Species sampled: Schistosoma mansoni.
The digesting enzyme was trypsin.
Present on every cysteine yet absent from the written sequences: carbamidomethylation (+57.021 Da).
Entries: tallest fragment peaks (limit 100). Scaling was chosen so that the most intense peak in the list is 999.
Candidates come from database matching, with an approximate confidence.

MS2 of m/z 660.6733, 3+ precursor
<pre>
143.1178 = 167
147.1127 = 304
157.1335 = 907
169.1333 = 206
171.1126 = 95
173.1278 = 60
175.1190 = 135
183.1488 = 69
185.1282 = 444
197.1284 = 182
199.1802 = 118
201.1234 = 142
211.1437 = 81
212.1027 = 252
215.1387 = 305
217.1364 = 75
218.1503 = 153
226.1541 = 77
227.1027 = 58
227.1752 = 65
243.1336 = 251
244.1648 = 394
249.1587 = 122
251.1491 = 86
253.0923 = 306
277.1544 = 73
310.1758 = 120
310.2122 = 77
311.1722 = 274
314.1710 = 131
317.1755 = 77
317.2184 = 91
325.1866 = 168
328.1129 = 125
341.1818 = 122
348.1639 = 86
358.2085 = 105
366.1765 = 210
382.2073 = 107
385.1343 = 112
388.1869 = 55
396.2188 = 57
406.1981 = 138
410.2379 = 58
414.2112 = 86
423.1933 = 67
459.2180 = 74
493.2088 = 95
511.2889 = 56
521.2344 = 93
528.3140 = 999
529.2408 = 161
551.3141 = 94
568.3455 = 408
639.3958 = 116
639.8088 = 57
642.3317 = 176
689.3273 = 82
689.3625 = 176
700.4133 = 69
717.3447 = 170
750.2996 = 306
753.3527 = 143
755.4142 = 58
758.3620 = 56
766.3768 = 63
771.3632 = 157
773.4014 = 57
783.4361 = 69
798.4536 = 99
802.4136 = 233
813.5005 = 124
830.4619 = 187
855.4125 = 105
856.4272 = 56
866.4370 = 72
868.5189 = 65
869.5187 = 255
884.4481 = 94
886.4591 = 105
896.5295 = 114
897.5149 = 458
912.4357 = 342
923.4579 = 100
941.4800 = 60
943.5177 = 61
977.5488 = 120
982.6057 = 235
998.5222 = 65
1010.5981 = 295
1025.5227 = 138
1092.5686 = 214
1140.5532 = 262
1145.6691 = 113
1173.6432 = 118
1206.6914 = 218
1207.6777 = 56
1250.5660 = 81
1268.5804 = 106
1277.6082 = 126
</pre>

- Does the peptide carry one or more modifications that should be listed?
  No, nothing to report.

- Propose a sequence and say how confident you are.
  ALEIYIHDLGPDDPNVAK
How sure: 0.99

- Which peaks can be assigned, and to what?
  147.1127 → y1
157.1335 → a2
185.1282 → b2
201.1234 → y2-NH3
218.1503 → y2
311.1722 → PNV internal
314.1710 → b3
317.2184 → y3
328.1129 → PDD internal
366.1765 → IHD internal
382.2073 → PNVA internal
385.1343 → GPDD internal
388.1869 → EIY-H2O internal
406.1981 → EIY internal
414.2112 → YIH internal
511.2889 → y5-NH3
528.3140 → y5
529.2408 → YIHD internal
758.3620 → y7
766.3768 → b14-H2O++
855.4125 → y8
912.4357 → y9
1025.5227 → y10
1140.5532 → y11
1277.6082 → y12

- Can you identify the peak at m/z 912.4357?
  m/z 912.4357 is due to y9, that is, the last 9 residues (GPDDPNVAK), charge 1+.

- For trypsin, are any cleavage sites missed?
  No missed sites.